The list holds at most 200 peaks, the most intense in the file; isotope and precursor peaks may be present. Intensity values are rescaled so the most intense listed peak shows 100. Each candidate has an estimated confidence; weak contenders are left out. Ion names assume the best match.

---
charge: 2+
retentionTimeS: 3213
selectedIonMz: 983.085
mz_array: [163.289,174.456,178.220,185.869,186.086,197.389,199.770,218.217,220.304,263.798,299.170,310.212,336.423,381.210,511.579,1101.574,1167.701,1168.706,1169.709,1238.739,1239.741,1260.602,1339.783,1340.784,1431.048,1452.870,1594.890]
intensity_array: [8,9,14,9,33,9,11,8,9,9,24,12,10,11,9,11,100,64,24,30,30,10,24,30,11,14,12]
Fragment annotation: y11 at 1167.70 | y12 at 1238.74 | y13 at 1339.78 | y14 at 1452.87 | b2 at 186.09 | b3 at 299.17 | y11+i at 1168.71 | y11+2i at 1169.71 | y12+i at 1239.74 | y13+i at 1340.78
ID: ANLLTLTAPELTVLLGGLR (90%)
Molecular formula: C89H157N23O26; Monoisotopic mass: 1964.1670 Da; Matched intensity: 68%; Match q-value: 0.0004; Source protein: Catalase-peroxidase (katG, A5FD11); Location: 630-648; Species: Flavobacterium johnsoniae; Measured neutral mass: 1964.155 Da

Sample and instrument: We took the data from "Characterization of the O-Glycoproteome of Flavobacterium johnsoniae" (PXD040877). Organism of origin: Flavobacterium johnsoniae UW101. Experimental condition: strain: UW101; material: soluble fraction; extract: SDS-PAGE gel bands, trypsin digest. Protein digestion was performed with trypsin. Data were collected on Orbitrap Fusion Lumos.